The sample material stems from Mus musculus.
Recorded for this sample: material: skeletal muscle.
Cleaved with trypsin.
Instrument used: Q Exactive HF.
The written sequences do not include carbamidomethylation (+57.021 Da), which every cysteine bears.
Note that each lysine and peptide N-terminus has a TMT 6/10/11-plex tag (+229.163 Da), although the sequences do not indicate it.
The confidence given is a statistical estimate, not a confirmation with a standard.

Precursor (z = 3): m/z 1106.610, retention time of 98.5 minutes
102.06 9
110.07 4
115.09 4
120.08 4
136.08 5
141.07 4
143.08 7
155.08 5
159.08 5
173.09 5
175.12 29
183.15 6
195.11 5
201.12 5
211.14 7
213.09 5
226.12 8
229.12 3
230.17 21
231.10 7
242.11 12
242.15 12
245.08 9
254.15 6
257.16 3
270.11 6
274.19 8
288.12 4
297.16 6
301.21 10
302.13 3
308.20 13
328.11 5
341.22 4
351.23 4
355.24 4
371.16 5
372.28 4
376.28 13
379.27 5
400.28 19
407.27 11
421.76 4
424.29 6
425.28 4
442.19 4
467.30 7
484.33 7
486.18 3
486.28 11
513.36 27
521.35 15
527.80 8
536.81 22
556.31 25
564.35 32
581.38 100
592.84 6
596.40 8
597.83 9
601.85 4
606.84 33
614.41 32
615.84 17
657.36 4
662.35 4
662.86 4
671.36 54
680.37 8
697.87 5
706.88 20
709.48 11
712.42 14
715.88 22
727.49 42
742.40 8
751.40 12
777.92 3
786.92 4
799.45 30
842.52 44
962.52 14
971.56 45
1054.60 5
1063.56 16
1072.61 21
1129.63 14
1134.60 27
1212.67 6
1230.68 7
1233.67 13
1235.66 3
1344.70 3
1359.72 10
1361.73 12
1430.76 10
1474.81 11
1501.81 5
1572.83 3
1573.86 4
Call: AVLTIDETGTEAAAATVLQVATYSMPPIVR - 0.99
Modified residues: only the fixed ones
Formula: C144[13C]4H246N35[15N]O47S
Calculated monoisotopic mass: 3316.7791 Da
Bond coverage: 26 of 29
Protein match: Alpha-1-antitrypsin 1-4 (Serpina1d, Q00897)
Position in protein: 355-384
Precursor neutral mass: 3316.808 Da
Assigned peaks: {"581.38": "y5", "971.56": "b7", "842.52": "b6", "727.49": "b5", "614.41": "b4", "564.35": "y5-NH3", "799.45": "y7", "175.12": "y1", "1134.60": "y10", "513.36": "b3", "1072.61": "b8", "230.17": "whole tag", "400.28": "b2", "1063.56": "y9", "712.42": "y6", "962.52": "y8", "1129.63": "b9", "308.20": "internal PPI", "1233.67": "y11", "242.15": "internal LQ", "1361.73": "y12", "1474.81": "y13", "709.48": "b5-H2O", "407.27": "internal PPIV", "1359.72": "b11", "301.21": "b1", "1430.76": "b12", "102.06": "immonium E", "245.08": "internal DE", "274.19": "y2", "596.40": "b4-H2O", "467.30": "y4-NH3", "1230.68": "b10", "484.33": "y4", "143.08": "internal AA", "211.14": "internal PI", "231.10": "internal ET", "183.15": "internal PI-CO", "270.11": "internal ETG-H2O", "1212.67": "b10-H2O", "213.09": "internal ET-H2O", "1054.60": "b8-H2O", "195.11": "internal PP", "159.08": "internal TG", "201.12": "internal TV", "155.08": "internal AT-H2O", "1501.81": "b13", "136.08": "immonium Y", "173.09": "internal AT", "141.07": "internal TG-H2O", "115.09": "internal AA-CO", "341.22": "internal VLQ", "288.12": "internal ETG", "372.28": "a2", "1572.83": "b14", "257.16": "y2-NH3", "229.12": "internal ID", "1344.70": "y12-NH3", "302.13": "internal TEA"}